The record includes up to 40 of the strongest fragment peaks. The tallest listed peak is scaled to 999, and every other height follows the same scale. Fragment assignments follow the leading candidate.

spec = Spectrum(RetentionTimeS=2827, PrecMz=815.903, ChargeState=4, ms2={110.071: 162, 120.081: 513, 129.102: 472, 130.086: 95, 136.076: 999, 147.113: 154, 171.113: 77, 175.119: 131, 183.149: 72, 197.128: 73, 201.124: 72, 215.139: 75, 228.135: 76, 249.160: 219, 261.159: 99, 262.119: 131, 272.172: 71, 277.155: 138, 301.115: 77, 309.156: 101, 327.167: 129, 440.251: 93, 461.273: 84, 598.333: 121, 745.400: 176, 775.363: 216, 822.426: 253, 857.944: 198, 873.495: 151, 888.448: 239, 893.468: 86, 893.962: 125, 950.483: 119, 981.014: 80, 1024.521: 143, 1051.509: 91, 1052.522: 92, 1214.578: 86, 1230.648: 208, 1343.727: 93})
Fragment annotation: 147.113 (y1) | 461.273 (y4) | 598.333 (y5) | 745.400 (y6) | 873.495 (y7) | 1230.648 (y10) | 1343.727 (y11) | 822.426 (y14 2+) | 857.944 (y15 2+) | 893.468 (y16 2+) | 950.483 (y17 2+) | 277.155 (b2) | 775.363 (b7) | 888.448 (b8) | 1051.509 (b9) | 1214.578 (b10) | 129.102 (y1-H2O) | 130.086 (y1-NH3) | 249.160 (a2) | 228.135 (NL internal) | 262.119 (FN internal) | 301.115 (GNE internal) | 309.156 (PTQ-H2O internal) | 327.167 (PTQ internal) | 440.251 (PTQI internal) | 110.071 (imm(H)) | 120.081 (imm(F)) | 136.076 (imm(Y)) | 893.962 (y16 2+ M+1)
Candidate sequences:
  IYGDPTQIYYFNAAGNEIDEIKFHSNLK, probability 0.99
PTMs: none
Elemental formula: C150H218N36O46
Bonds covered: 16 of 27
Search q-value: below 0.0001
Observed mass: 3259.583 Da

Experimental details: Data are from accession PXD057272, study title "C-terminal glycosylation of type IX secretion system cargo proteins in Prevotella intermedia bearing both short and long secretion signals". organism=Prevotella intermedia ATCC 25611 = DSM 20706. Sample conditions: strain: ATCC 25611; medium: brain-heart infusion and tryptic soy broth with hemin, vitamin K and cysteine; time: 24 h growth. Protein cleavage by trypsin. The instrument used was Orbitrap Fusion Lumos.